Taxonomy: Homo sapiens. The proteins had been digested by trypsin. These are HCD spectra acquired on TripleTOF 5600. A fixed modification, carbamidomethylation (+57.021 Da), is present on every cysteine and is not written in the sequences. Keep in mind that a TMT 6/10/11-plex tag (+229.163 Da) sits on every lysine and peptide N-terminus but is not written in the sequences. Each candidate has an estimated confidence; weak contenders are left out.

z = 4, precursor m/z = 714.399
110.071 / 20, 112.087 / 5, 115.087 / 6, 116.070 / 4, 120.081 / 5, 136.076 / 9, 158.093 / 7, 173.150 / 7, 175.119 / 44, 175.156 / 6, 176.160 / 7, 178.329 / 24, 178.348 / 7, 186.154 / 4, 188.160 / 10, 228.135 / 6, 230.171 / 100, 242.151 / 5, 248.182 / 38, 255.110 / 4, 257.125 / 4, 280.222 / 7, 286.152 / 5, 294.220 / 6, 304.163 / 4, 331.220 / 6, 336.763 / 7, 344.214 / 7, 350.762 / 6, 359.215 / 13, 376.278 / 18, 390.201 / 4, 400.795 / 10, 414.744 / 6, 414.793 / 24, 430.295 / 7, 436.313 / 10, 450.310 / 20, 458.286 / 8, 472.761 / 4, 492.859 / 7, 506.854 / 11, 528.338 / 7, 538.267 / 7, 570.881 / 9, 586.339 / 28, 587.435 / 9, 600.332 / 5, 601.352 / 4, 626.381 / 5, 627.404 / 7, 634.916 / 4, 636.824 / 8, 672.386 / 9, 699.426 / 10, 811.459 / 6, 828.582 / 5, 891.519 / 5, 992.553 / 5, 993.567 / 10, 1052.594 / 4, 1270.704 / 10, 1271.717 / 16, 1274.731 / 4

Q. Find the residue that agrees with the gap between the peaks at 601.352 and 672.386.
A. That is a gap of 71.034, so it matches alanine (A) (residue mass 71.037).

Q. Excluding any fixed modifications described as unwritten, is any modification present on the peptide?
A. No, none to report.

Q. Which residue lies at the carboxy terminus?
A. Arginine, R.

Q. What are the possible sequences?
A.
* KIQALQQQADEAEDRAQGLQR | confident, 99%

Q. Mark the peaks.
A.
mz,ion
230.171,intact tag
175.119,y1
414.793,b3(2+)
450.310,b4(2+)
506.854,b5(2+)
672.386,y6
570.881,b6(2+)
587.435,b1
636.824,y11(2+)
158.093,y1-NH3
294.220,b1(2+)
414.744,y7(2+)
350.762,b2(2+)
811.459,y7-NH3
112.087,Imm-R-NH3
286.152,y2-NH3
828.582,b3
257.125,AQG internal
601.352,y5
634.916,b7(2+)

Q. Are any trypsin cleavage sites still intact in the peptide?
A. Missed after K1 and R15; count 2.

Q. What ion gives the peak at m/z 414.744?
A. Ion y7(2+) is the peak at m/z 414.744: the last 7 residues (RAQGLQR), charge 2+.